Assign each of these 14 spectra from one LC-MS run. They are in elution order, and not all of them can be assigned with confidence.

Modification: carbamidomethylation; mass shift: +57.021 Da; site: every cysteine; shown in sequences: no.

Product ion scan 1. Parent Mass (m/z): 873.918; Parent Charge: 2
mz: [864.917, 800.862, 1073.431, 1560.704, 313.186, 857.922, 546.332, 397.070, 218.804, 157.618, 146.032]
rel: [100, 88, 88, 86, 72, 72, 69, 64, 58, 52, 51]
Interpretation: RPMEEDGEEKSPSKK - low
Precursor neutral mass: 1745.821 Da
Matched peaks:
546.332 y5
1073.431 b9
800.862 b14^2+
864.917 prec-18^2+
313.186 internal KSP

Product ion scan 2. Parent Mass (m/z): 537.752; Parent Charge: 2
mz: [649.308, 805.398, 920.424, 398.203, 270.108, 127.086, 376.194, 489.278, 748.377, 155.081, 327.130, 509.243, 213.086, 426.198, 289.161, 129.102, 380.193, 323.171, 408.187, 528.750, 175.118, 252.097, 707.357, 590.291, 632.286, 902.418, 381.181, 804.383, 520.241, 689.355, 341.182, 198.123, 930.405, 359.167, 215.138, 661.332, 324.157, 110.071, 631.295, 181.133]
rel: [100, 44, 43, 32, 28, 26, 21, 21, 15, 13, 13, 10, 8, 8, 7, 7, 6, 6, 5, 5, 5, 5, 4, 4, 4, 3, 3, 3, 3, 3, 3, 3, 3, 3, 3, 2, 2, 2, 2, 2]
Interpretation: GPDGVCLSGGR - high
Calculated mass: 1073.4924 Da
Precursor neutral mass: 1073.489 Da
Matched peaks:
175.118 y1
289.161 y3
376.194 y4
489.278 y5
649.308 y6
748.377 y7
805.398 y8
920.424 y9
509.243 y10^2+
155.081 b2
270.108 b3
327.130 b4
426.198 b5
359.167 y4-17
631.295 y6-18
632.286 y6-17
902.418 y9-18
252.097 b3-18
408.187 b5-18
127.086 a2
398.203 a5
528.750 prec-18^2+
213.086 internal PD

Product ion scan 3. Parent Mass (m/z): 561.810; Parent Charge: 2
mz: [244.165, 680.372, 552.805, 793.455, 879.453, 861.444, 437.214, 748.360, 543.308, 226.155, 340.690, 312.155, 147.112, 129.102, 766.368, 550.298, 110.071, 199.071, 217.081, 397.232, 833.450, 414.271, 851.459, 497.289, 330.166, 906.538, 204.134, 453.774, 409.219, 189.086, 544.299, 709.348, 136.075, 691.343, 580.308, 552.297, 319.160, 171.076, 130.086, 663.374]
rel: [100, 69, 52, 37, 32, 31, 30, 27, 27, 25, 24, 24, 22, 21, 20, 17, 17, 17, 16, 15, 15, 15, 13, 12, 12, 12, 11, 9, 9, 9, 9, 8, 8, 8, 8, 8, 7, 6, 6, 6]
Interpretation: ESLLHEGLPK - high
Calculated mass: 1121.6081 Da
Precursor neutral mass: 1121.605 Da
Matched peaks:
147.112 y1
244.165 y2
414.271 y4
543.308 y5
680.372 y6
340.690 y6^2+
793.455 y7
397.232 y7^2+
906.538 y8
453.774 y8^2+
497.289 y9^2+
217.081 b2
330.166 b3
580.308 b5
709.348 b6
766.368 b7
879.453 b8
129.102 y1-18
130.086 y1-17
226.155 y2-18
199.071 b2-18
312.155 b3-18
691.343 b6-18
748.360 b7-18
861.444 b8-18
189.086 a2
851.459 a8
552.805 prec-18^2+
437.214 internal LHEG
110.071 Imm-H

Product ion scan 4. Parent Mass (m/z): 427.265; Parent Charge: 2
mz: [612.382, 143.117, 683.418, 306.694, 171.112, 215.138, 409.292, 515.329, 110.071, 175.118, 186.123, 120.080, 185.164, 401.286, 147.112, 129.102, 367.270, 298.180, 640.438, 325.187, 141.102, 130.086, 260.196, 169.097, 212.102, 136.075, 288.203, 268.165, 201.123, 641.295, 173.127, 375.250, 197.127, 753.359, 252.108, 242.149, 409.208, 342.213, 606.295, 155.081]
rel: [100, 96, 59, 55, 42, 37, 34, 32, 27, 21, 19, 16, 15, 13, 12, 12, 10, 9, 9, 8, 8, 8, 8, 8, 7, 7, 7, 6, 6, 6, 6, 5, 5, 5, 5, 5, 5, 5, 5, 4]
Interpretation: GIAPNLIR - high
Calculated mass: 852.5181 Da
Precursor neutral mass: 852.515 Da
Matched peaks:
175.118 y1
288.203 y2
401.286 y3
515.329 y4
612.382 y5
306.694 y5^2+
683.418 y6
342.213 y6^2+
171.112 b2
242.149 b3
298.180 y5-17^2+
143.117 a2
141.102 internal AP-28
169.097 internal AP
212.102 internal PN
325.187 internal PNL

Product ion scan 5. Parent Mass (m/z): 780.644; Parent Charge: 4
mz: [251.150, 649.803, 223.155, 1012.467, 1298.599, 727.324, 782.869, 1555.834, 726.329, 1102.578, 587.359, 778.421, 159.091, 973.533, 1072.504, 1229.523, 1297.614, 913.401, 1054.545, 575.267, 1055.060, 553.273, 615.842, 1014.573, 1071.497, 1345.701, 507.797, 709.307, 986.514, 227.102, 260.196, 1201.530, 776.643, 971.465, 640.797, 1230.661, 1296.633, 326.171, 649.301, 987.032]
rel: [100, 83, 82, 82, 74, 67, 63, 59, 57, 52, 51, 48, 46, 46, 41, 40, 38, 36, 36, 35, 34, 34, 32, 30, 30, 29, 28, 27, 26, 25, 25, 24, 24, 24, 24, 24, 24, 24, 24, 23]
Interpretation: HLCTNTWVHSTNIPIDKEEEKPVMLK - high
Calculated mass: 3118.5580 Da
Precursor neutral mass: 3118.547 Da
Matched peaks:
260.196 y2
587.359 y5
973.533 y8
1102.578 y9
1230.661 y10
615.842 y10^2+
1345.701 y11
1555.834 y13
778.421 y13^2+
1054.545 y18^2+
251.150 b2
727.324 b6
913.401 b7
1012.467 b8
575.267 b9^2+
726.329 b12^2+
782.869 b13^2+
709.307 b6-18
223.155 a2
326.171 internal PID
159.091 Imm-W

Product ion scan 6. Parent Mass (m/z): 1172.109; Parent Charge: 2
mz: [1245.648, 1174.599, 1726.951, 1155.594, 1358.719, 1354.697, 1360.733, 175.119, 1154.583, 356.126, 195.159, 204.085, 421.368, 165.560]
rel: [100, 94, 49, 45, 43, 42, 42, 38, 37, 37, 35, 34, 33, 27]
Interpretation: TVQSNSPISALAPTGKEEGLSTR - low
Precursor neutral mass: 2342.203 Da
Matched peaks:
175.119 y1
1174.599 y11
1245.648 y12
1358.719 y13
1726.951 y17

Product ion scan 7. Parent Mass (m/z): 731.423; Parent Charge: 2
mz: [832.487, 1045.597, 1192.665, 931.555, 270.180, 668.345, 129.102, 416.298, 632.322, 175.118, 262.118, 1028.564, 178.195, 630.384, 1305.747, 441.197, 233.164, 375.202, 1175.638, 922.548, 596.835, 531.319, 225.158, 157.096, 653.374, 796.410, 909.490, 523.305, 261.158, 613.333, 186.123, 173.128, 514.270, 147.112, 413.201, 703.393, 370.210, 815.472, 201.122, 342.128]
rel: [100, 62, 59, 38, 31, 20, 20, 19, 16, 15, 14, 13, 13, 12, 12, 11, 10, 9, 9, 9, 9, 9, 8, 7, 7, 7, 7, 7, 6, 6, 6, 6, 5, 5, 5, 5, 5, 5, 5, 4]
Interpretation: GVIFNVTTVDLKR - high
Calculated mass: 1460.8351 Da
Precursor neutral mass: 1460.831 Da
Matched peaks:
175.118 y1
416.298 y3
531.319 y4
630.384 y5
832.487 y7
931.555 y8
1045.597 y9
523.305 y9^2+
1192.665 y10
596.835 y10^2+
1305.747 y11
653.374 y11^2+
157.096 b2
270.180 b3
1028.564 y9-17
1175.638 y10-17
514.270 b5-17
613.333 b6-17
129.102 a2
173.128 internal VT-28
201.122 internal VT
233.164 internal IF-28
261.158 internal IF
262.118 internal FN
375.202 internal IFN

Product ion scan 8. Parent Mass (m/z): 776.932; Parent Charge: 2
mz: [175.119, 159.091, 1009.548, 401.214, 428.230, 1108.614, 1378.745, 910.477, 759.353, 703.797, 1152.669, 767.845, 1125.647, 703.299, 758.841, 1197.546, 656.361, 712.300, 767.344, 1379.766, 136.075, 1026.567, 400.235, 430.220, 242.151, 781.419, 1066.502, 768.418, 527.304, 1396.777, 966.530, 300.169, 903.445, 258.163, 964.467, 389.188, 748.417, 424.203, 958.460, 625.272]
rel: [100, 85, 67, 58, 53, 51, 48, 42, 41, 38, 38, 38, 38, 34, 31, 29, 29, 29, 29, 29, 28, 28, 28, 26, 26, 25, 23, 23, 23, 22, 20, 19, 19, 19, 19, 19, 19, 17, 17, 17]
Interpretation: GALWVVEQLRPER - high
Calculated mass: 1551.8522 Da
Precursor neutral mass: 1551.849 Da
Matched peaks:
175.119 y1
401.214 y3
1026.567 y8
1125.647 y9
656.361 y10^2+
748.417 y12^2+
242.151 b3
428.230 b4
527.304 b5
1152.669 b10
1378.745 b12
781.419 y6-17
910.477 y7-17
1009.548 y8-17
1108.614 y9-17
400.235 a4
768.418 prec-17^2+
300.169 internal LW
159.091 Imm-W

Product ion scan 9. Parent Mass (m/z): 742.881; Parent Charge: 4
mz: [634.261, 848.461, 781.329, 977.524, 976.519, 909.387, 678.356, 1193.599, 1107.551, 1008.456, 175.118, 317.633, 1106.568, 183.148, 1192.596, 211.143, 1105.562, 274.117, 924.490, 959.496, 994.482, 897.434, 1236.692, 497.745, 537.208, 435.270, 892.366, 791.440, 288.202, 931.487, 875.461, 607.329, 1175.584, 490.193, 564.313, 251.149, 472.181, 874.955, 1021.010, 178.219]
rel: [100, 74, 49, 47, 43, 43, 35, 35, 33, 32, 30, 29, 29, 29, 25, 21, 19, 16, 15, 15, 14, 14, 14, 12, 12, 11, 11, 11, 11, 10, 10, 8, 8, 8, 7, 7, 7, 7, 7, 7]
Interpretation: IPPLQADKEDPISKSEIVVQFPCSDR - fairly high
Calculated mass: 2967.5012 Da
Precursor neutral mass: 2967.495 Da
Matched peaks:
175.118 y1
537.208 y4
634.261 y5
317.633 y5^2+
781.329 y6
909.387 y7
1008.456 y8
211.143 b2
874.955 b16^2+
931.487 b17^2+
892.366 y7-17
183.148 a2
875.461 b16^2+ iso1
Likely also present: GSFSEQGINEFLR, charge 2, m/z 742.36; its peaks: y2 288.202, y3 435.270, y4 564.313, y5 678.356, y6 791.440, y7 848.461, y8 976.519, y9 1105.562, y10 1192.596

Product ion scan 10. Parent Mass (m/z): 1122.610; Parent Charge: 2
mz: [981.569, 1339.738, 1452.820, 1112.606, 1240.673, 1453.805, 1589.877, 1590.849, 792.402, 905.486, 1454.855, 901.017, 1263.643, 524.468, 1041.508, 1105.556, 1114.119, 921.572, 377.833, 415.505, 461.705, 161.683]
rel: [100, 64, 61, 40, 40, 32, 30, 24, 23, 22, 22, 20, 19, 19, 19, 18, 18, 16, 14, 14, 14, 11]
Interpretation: DNKSPLHLVQMPPVIVETAR - fairly high
Calculated mass: 2243.2096 Da
Precursor neutral mass: 2243.205 Da
Matched peaks:
981.569 y9
1112.606 y10
1240.673 y11
1339.738 y12
1452.820 y13
1589.877 y14
792.402 b7
905.486 b8
1263.643 b11

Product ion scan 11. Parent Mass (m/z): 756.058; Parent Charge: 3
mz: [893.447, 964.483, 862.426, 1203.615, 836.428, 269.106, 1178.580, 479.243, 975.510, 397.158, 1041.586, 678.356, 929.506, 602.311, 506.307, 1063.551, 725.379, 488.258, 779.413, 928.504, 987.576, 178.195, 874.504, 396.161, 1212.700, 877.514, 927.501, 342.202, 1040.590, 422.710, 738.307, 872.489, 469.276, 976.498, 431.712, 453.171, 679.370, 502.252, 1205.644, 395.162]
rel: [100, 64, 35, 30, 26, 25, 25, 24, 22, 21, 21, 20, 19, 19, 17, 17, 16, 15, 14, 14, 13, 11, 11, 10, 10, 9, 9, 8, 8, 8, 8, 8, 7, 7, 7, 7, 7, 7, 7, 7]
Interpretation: MHPLPGTQLLDVAGGTGDIAFR - high
Calculated mass: 2265.1576 Da
Precursor neutral mass: 2265.152 Da
Matched peaks:
506.307 y4
678.356 y6
779.413 y7
836.428 y8
893.447 y9
964.483 y10
1063.551 y11
1178.580 y12
269.106 b2
479.243 b4
862.426 b8
431.712 b8^2+
975.510 b9
488.258 b9^2+
1203.615 b11
602.311 b11^2+
422.710 b8-18^2+
342.202 internal LLD

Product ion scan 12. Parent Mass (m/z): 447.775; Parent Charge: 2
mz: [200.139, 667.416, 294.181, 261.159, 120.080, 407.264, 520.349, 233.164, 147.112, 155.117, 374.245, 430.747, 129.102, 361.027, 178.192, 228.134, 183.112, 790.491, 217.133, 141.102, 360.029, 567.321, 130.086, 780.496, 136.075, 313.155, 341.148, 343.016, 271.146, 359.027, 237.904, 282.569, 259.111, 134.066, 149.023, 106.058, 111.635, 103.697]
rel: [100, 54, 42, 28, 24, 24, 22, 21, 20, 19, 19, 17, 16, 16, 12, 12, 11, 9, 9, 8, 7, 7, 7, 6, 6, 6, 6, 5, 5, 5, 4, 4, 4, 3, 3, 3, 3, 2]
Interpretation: NIFLLFK - high
Calculated mass: 893.5375 Da
Precursor neutral mass: 893.535 Da
Matched peaks:
147.112 y1
294.181 y2
407.264 y3
520.349 y4
667.416 y5
780.496 y6
228.134 b2
129.102 y1-18
130.086 y1-17
200.139 a2
233.164 internal IF-28
261.159 internal IF
374.245 internal IFL
120.080 Imm-F

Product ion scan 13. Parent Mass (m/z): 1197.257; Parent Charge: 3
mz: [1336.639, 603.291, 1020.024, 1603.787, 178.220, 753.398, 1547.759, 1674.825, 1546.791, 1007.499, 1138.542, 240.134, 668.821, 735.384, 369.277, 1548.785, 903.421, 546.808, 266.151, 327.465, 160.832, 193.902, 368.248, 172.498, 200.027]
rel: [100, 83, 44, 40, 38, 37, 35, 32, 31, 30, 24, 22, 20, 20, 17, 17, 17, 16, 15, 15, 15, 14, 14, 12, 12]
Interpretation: GSIAQPAGAPQPQSTCPPAVAGPLPTMYQIPEMAR - fairly high
Calculated mass: 3588.7527 Da
Precursor neutral mass: 3588.749 Da
Matched peaks:
603.291 y5
1007.499 y8
1138.542 y9
1336.639 y11
668.821 y11^2+
1546.791 y13
1603.787 y14
1674.825 y15
1020.024 y19^2+
753.398 b9
240.134 b3-18
735.384 b9-18
266.151 internal PPA

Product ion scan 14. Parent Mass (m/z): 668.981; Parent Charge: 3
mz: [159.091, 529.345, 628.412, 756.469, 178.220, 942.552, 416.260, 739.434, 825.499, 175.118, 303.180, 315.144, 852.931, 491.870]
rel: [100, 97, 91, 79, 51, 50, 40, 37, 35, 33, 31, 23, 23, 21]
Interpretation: MNSEEEDEVWQVIIGAR - fairly high
Calculated mass: 2003.9259 Da
Precursor neutral mass: 2003.921 Da
Matched peaks:
175.118 y1
303.180 y3
416.260 y4
529.345 y5
628.412 y6
756.469 y7
942.552 y8
315.144 internal WQ
159.091 Imm-W

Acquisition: Sample species: Homo sapiens. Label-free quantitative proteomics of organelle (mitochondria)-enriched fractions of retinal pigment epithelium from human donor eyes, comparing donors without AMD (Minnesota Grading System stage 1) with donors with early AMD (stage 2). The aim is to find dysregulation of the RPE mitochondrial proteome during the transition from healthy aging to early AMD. Experimental condition: material: retinal pigment epithelium, organelle-enriched fraction; clinical group: no AMD (Minnesota Grading System stage 1). Digestion enzyme: trypsin. Spectra were acquired on Orbitrap Fusion Lumos.